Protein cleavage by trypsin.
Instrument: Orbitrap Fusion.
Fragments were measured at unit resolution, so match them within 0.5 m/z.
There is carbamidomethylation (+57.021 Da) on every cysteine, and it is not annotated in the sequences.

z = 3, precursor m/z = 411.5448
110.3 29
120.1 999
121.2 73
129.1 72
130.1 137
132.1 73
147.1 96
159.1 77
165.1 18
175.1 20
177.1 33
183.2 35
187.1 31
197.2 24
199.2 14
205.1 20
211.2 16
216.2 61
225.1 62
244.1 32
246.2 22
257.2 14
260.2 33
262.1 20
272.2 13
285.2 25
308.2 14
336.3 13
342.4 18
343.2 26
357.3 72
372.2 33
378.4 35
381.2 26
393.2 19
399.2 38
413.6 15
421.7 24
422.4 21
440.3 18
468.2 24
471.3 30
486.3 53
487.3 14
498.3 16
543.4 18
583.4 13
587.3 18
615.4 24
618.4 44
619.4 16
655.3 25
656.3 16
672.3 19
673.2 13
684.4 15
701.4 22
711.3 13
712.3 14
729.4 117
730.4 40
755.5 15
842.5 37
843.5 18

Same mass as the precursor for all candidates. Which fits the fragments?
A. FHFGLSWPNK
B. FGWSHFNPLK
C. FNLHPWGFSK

Best fit: B

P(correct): 99%
What each peak is: Imm-F at 120.1; y1-H2O at 129.1; y1-NH3 at 130.1; y1 at 147.1; Imm-W at 159.1; a2 at 177.1; b2-H2O at 187.1; y2 at 260.2; y3 at 357.3; y6 2+ at 378.4; y7 2+ at 421.7; y4 at 471.3; b5 at 615.4; y5 at 618.4; y5 isotope at 619.4; y7 at 842.5; y7 isotope at 843.5